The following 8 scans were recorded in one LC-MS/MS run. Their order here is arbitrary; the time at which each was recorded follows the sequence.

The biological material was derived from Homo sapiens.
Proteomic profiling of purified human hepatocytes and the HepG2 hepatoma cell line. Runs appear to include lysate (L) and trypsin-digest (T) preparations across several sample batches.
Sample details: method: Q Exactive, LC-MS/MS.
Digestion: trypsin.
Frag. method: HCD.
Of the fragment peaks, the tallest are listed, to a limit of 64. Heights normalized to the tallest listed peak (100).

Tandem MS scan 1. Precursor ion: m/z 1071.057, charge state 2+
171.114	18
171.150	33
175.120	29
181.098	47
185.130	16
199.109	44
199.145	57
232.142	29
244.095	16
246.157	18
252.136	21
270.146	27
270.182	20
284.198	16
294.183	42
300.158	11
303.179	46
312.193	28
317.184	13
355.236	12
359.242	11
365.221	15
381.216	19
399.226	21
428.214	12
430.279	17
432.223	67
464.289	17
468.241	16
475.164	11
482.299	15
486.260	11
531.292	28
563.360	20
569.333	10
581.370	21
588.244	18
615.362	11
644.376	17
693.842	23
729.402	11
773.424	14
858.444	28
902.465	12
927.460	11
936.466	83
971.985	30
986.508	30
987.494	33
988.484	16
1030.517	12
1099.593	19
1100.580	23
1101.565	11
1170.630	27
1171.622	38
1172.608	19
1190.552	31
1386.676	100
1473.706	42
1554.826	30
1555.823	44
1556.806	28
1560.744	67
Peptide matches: {"VVAPTISSPVC(cam)QEQ(deam)LVEAGR": "99%"}
Interpreted peaks:
171.114	18	int VA
171.150	33	a2
175.120	29	y1
181.098	47	int PT-H2O
185.130	16	?
199.109	44	int PT
199.145	57	b2
232.142	29	y2
244.095	16	?
246.157	18	?
252.136	21	int APT-H2O
270.146	27	int APT
270.182	20	b3
284.198	16	?
294.183	42	int PTI-H2O
300.158	11	int VEA
303.179	46	y3
312.193	28	int PTI
317.184	13	?
355.236	12	?
359.242	11	?
365.221	15	?
381.216	19	?
399.226	21	int PTIS
428.214	12	?
430.279	17	?
432.223	67	y4
464.289	17	?
468.241	16	?
475.164	11	?
482.299	15	?
486.260	11	int PTISS
531.292	28	y5
563.360	20	b6-H2O
569.333	10	?
581.370	21	b6
588.244	18	?
615.362	11	?
644.376	17	y6
693.842	23	y12²⁺
729.402	11	?
773.424	14	y7
858.444	28	?
902.465	12	y8
927.460	11	y17-H2O²⁺
936.466	83	y17²⁺
971.985	30	y18²⁺
986.508	30	?
987.494	33	?
988.484	16	?
1030.517	12	y9
1099.593	19	?
1100.580	23	?
1101.565	11	?
1170.630	27	?
1171.622	38	?
1172.608	19	?
1190.552	31	y10
1386.676	100	y12
1473.706	42	y13
1554.826	30	?
1555.823	44	?
1556.806	28	?
1560.744	67	y14
Retention time: 131.9 min

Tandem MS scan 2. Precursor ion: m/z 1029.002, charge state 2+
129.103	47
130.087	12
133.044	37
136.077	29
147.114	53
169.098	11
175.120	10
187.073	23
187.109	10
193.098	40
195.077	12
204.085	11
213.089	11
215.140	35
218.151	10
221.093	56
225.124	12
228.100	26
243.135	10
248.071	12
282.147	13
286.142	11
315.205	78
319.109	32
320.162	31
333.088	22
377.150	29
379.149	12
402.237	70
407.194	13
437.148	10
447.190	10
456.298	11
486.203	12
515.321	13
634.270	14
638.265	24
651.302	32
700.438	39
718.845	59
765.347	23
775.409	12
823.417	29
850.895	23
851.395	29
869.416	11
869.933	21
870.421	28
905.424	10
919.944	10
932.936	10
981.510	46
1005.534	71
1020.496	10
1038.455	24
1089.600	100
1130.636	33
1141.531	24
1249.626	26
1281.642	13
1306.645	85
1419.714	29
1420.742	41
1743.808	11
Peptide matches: {"GYVSC(cam)ALGC(cam)PYEGKISPAK": "99%"}
Interpreted peaks:
129.103	47	y1-H2O
130.087	12	y1-NH3
133.044	37	imm. C(cam)
136.077	29	imm. Y
147.114	53	y1
169.098	11	int PA
175.120	10	?
187.073	23	int EG
187.109	10	int VS
193.098	40	a2
195.077	12	?
204.085	11	?
213.089	11	?
215.140	35	?
218.151	10	y2
221.093	56	b2
225.124	12	?
228.100	26	?
243.135	10	?
248.071	12	int SC(cam)
282.147	13	?
286.142	11	?
315.205	78	y3
319.109	32	int SC(cam)A
320.162	31	b3
333.088	22	?
377.150	29	?
379.149	12	?
402.237	70	y4
407.194	13	b4
437.148	10	?
447.190	10	int PYEG
456.298	11	?
486.203	12	?
515.321	13	y5
634.270	14	?
638.265	24	b6
651.302	32	?
700.438	39	y7
718.845	59	?
765.347	23	?
775.409	12	?
823.417	29	?
850.895	23	?
851.395	29	?
869.416	11	y16²⁺
869.933	21	?
870.421	28	?
905.424	10	?
919.944	10	?
932.936	10	?
981.510	46	?
1005.534	71	?
1020.496	10	precursor-NH3²⁺
1038.455	24	?
1089.600	100	y10
1130.636	33	?
1141.531	24	?
1249.626	26	y11
1281.642	13	?
1306.645	85	y12
1419.714	29	?
1420.742	41	?
1743.808	11	?
Retention time: 91.6 min

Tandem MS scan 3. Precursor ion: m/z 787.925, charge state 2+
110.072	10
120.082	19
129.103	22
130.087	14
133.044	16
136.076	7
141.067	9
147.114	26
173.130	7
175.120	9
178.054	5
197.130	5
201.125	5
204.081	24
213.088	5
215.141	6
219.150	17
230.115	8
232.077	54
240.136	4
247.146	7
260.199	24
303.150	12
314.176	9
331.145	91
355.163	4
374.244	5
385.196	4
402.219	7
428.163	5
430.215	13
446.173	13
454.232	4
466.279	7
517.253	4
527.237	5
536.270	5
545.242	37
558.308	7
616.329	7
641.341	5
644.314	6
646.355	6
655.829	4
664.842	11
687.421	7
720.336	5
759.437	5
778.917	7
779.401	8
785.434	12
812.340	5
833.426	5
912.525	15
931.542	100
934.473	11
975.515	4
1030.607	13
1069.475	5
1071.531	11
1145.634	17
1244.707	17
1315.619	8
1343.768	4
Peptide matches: {"C(cam)AVVDVPFGGAKAGVK": "99%"}
Interpreted peaks:
110.072	10	?
120.082	19	imm. F
129.103	22	y1-H2O
130.087	14	y1-NH3
133.044	16	a1
136.076	7	?
141.067	9	?
147.114	26	y1
173.130	7	?
175.120	9	?
178.054	5	?
197.130	5	int VP
201.125	5	?
204.081	24	a2
213.088	5	?
215.141	6	?
219.150	17	?
230.115	8	?
232.077	54	b2
240.136	4	?
247.146	7	?
260.199	24	?
303.150	12	a3
314.176	9	?
331.145	91	b3
355.163	4	?
374.244	5	y4
385.196	4	?
402.219	7	a4
428.163	5	?
430.215	13	b4
446.173	13	?
454.232	4	?
466.279	7	y10²⁺
517.253	4	?
527.237	5	b5-H2O
536.270	5	?
545.242	37	b5
558.308	7	int PFGGAK
616.329	7	?
641.341	5	?
644.314	6	b6
646.355	6	?
655.829	4	?
664.842	11	?
687.421	7	y8
720.336	5	?
759.437	5	?
778.917	7	precursor-H2O²⁺
779.401	8	?
785.434	12	?
812.340	5	?
833.426	5	?
912.525	15	?
931.542	100	y10
934.473	11	?
975.515	4	?
1030.607	13	y11
1069.475	5	?
1071.531	11	?
1145.634	17	y12
1244.707	17	y13
1315.619	8	?
1343.768	4	y14
Further peaks fit a co-eluting peptide: FVSGLHTLC(cam)GAGDIK, charge 2, m/z 787.90; its peaks: b2 247.146, y2 260.199, b6 641.341, y7 720.336, y8 833.426, y9 934.473, y10 1071.531, b13 1315.619
Retention time: 85.0 min

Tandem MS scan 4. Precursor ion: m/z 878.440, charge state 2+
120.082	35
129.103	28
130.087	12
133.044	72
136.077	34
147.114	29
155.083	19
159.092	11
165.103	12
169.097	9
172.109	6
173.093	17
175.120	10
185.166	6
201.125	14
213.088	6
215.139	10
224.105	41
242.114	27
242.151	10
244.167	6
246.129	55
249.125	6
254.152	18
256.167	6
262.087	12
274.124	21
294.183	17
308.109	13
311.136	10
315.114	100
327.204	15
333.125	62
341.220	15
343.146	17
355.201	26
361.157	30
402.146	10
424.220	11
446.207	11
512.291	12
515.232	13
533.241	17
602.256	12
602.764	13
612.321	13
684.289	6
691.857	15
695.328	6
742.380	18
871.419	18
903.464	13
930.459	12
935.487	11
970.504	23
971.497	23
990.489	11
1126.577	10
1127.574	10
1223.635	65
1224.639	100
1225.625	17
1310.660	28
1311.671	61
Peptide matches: {"ATC(cam)ISPGVVETQ(deam)FAFK": "99%"}
Interpreted peaks:
120.082	35	imm. F
129.103	28	y1-H2O
130.087	12	y1-NH3
133.044	72	imm. C(cam)
136.077	34	?
147.114	29	y1
155.083	19	b2-H2O
159.092	11	?
165.103	12	?
169.097	9	?
172.109	6	?
173.093	17	b2
175.120	10	?
185.166	6	?
201.125	14	?
213.088	6	?
215.139	10	?
224.105	41	int SPG-H2O
242.114	27	int SPG
242.151	10	?
244.167	6	?
246.129	55	?
249.125	6	?
254.152	18	int PGV
256.167	6	int GVV
262.087	12	?
274.124	21	?
294.183	17	y2
308.109	13	?
311.136	10	?
315.114	100	b3-H2O
327.204	15	?
333.125	62	b3
341.220	15	?
343.146	17	int C(cam)IS-H2O
355.201	26	int ISPG
361.157	30	int C(cam)IS
402.146	10	?
424.220	11	?
446.207	11	b4
512.291	12	y4
515.232	13	b5-H2O
533.241	17	b5
602.256	12	?
602.764	13	?
612.321	13	y11²⁺
684.289	6	?
691.857	15	?
695.328	6	?
742.380	18	y6
871.419	18	y7
903.464	13	?
930.459	12	?
935.487	11	?
970.504	23	y8
971.497	23	?
990.489	11	?
1126.577	10	y10
1127.574	10	y10 M+1
1223.635	65	y11
1224.639	100	?
1225.625	17	?
1310.660	28	y12
1311.671	61	?
Retention time: 157.1 min

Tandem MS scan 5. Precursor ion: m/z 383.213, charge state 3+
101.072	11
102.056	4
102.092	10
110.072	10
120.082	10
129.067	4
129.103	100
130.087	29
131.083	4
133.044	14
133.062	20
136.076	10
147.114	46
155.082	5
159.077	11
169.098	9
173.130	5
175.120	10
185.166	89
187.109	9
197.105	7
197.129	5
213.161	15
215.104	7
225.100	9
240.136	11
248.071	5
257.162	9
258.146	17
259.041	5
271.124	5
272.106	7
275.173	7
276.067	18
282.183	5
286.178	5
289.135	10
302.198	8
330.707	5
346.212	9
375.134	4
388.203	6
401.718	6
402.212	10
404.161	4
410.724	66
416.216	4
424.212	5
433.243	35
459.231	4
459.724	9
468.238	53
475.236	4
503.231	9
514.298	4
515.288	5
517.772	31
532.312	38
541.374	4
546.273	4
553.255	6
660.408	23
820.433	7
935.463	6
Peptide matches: {"LVDC(cam)KVSAQK": "99%"}
Interpreted peaks:
101.072	11	imm. Q
102.056	4	?
102.092	10	?
110.072	10	?
120.082	10	?
129.067	4	?
129.103	100	y1-H2O
130.087	29	y1-NH3
131.083	4	int SA-CO
133.044	14	imm. C(cam)
133.062	20	?
136.076	10	?
147.114	46	y1
155.082	5	?
159.077	11	int SA
169.098	9	int VS-H2O
173.130	5	?
175.120	10	?
185.166	89	a2
187.109	9	int VS
197.105	7	?
197.129	5	?
213.161	15	b2
215.104	7	int VD
225.100	9	?
240.136	11	?
248.071	5	int DC(cam)-CO
257.162	9	y2-H2O
258.146	17	y2-NH3
259.041	5	?
271.124	5	?
272.106	7	?
275.173	7	y2
276.067	18	int DC(cam)
282.183	5	?
286.178	5	?
289.135	10	int C(cam)K
302.198	8	?
330.707	5	y6²⁺
346.212	9	y3
375.134	4	int VDC(cam)
388.203	6	int C(cam)KV
401.718	6	?
402.212	10	y7-NH3²⁺
404.161	4	int DC(cam)K
410.724	66	y7²⁺
416.216	4	y4-NH3
424.212	5	?
433.243	35	y4
459.231	4	y8-H2O²⁺
459.724	9	y8-NH3²⁺
468.238	53	y8²⁺
475.236	4	int C(cam)KVS
503.231	9	int VDC(cam)K
514.298	4	y5-H2O
515.288	5	y5-NH3
517.772	31	y9²⁺
532.312	38	y5
541.374	4	?
546.273	4	?
553.255	6	?
660.408	23	y6
820.433	7	y7
935.463	6	y8
Retention time: 22.5 min

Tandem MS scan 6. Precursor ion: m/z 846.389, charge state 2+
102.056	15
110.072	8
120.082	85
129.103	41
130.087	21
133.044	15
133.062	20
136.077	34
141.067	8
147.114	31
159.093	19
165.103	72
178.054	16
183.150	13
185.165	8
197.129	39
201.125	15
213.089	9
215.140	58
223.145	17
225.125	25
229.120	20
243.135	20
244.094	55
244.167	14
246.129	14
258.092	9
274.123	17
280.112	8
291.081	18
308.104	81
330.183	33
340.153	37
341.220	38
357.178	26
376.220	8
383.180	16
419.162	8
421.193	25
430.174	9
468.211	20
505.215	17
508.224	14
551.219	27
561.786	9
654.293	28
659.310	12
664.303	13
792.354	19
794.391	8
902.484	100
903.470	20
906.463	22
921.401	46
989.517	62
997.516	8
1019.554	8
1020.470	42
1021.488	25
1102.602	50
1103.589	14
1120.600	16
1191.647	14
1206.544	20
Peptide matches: {"ELDQWVEQLN(deam)EC(cam)K": "99%"}
Interpreted peaks:
102.056	15	a1
110.072	8	?
120.082	85	?
129.103	41	y1-H2O
130.087	21	y1-NH3
133.044	15	imm. C(cam)
133.062	20	?
136.077	34	?
141.067	8	?
147.114	31	y1
159.093	19	imm. W
165.103	72	?
178.054	16	?
183.150	13	?
185.165	8	?
197.129	39	?
201.125	15	?
213.089	9	?
215.140	58	a2
223.145	17	?
225.125	25	b2-H2O
229.120	20	?
243.135	20	b2
244.094	55	?
244.167	14	?
246.129	14	?
258.092	9	?
274.123	17	?
280.112	8	?
291.081	18	?
308.104	81	?
330.183	33	?
340.153	37	b3-H2O
341.220	38	?
357.178	26	int LDQ
376.220	8	?
383.180	16	?
419.162	8	y3-NH3
421.193	25	?
430.174	9	int DQW
468.211	20	b4-H2O
505.215	17	?
508.224	14	?
551.219	27	y4
561.786	9	?
654.293	28	b5-H2O
659.310	12	?
664.303	13	y5
792.354	19	y6
794.391	8	?
902.484	100	?
903.470	20	?
906.463	22	?
921.401	46	y7
989.517	62	?
997.516	8	?
1019.554	8	?
1020.470	42	y8
1021.488	25	?
1102.602	50	?
1103.589	14	?
1120.600	16	?
1191.647	14	?
1206.544	20	y9
Retention time: 144.0 min

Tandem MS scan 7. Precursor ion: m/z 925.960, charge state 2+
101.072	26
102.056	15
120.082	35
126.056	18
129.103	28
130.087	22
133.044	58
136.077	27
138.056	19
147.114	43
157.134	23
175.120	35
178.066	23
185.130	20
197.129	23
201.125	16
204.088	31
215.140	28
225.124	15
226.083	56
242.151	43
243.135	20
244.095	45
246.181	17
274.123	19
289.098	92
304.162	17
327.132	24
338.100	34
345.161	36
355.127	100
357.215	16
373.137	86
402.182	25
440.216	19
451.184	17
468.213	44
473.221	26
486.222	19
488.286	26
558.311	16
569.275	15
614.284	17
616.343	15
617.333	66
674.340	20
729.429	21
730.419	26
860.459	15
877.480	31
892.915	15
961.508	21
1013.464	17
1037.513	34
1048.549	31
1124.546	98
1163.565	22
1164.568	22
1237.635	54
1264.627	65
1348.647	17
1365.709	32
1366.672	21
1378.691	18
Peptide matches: {"ENQ(deam)LQLSC(cam)FINQEVK": "99%"}
Interpreted peaks:
101.072	26	imm. Q
102.056	15	a1
120.082	35	imm. F
126.056	18	?
129.103	28	y1-H2O
130.087	22	y1-NH3
133.044	58	imm. C(cam)
136.077	27	?
138.056	19	?
147.114	43	y1
157.134	23	?
175.120	35	?
178.066	23	?
185.130	20	?
197.129	23	?
201.125	16	int LS
204.088	31	?
215.140	28	int Q(deam)L-CO
225.124	15	?
226.083	56	b2-H2O
242.151	43	int LQ
243.135	20	int Q(deam)L
244.095	45	b2
246.181	17	y2
274.123	19	?
289.098	92	?
304.162	17	?
327.132	24	?
338.100	34	?
345.161	36	?
355.127	100	b3-H2O
357.215	16	y3-H2O
373.137	86	b3
402.182	25	?
440.216	19	?
451.184	17	?
468.213	44	b4-H2O
473.221	26	?
486.222	19	b4
488.286	26	?
558.311	16	?
569.275	15	?
614.284	17	b5
616.343	15	?
617.333	66	y5
674.340	20	y11-H2O²⁺
729.429	21	?
730.419	26	y6
860.459	15	y7-NH3
877.480	31	y7
892.915	15	?
961.508	21	?
1013.464	17	?
1037.513	34	y8
1048.549	31	?
1124.546	98	y9
1163.565	22	?
1164.568	22	?
1237.635	54	y10
1264.627	65	?
1348.647	17	b11
1365.709	32	y11
1366.672	21	?
1378.691	18	?
Retention time: 160.9 min

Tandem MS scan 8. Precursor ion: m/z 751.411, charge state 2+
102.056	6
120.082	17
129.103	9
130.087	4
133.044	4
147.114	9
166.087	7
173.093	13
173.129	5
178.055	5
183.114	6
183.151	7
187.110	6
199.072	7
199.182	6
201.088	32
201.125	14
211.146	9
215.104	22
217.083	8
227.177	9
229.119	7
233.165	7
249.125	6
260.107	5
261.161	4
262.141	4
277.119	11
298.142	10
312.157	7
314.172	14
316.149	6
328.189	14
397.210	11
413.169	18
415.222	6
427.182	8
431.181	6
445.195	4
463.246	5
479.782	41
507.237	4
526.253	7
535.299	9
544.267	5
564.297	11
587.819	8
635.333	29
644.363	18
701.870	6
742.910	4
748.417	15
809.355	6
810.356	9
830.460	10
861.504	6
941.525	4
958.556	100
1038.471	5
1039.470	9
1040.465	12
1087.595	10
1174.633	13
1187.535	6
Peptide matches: {"VDLSQ(deam)PLIATC(cam)RK": "99%"}
Interpreted peaks:
102.056	6	?
120.082	17	?
129.103	9	y1-H2O
130.087	4	y1-NH3
133.044	4	imm. C(cam)
147.114	9	y1
166.087	7	?
173.093	13	int AT
173.129	5	int LS-CO
178.055	5	?
183.114	6	int LS-H2O
183.151	7	int PL-CO
187.110	6	a2
199.072	7	int SQ(deam)-H2O
199.182	6	int LI-CO
201.088	32	?
201.125	14	int LS
211.146	9	int PL
215.104	22	b2
217.083	8	int SQ(deam)
227.177	9	int LI
229.119	7	int DL
233.165	7	?
249.125	6	?
260.107	5	?
261.161	4	?
262.141	4	?
277.119	11	?
298.142	10	?
312.157	7	?
314.172	14	?
316.149	6	?
328.189	14	b3
397.210	11	b4-H2O
413.169	18	?
415.222	6	b4
427.182	8	?
431.181	6	?
445.195	4	int DLSQ(deam)
463.246	5	y3
479.782	41	y8²⁺
507.237	4	?
526.253	7	b5-H2O
535.299	9	y9-H2O²⁺
544.267	5	b5
564.297	11	y4
587.819	8	y10²⁺
635.333	29	y5
644.363	18	y11²⁺
701.870	6	y12²⁺
742.910	4	?
748.417	15	y6
809.355	6	?
810.356	9	?
830.460	10	?
861.504	6	y7
941.525	4	y8-NH3
958.556	100	y8
1038.471	5	?
1039.470	9	?
1040.465	12	?
1087.595	10	y9
1174.633	13	y10
1187.535	6	?
Retention time: 85.7 min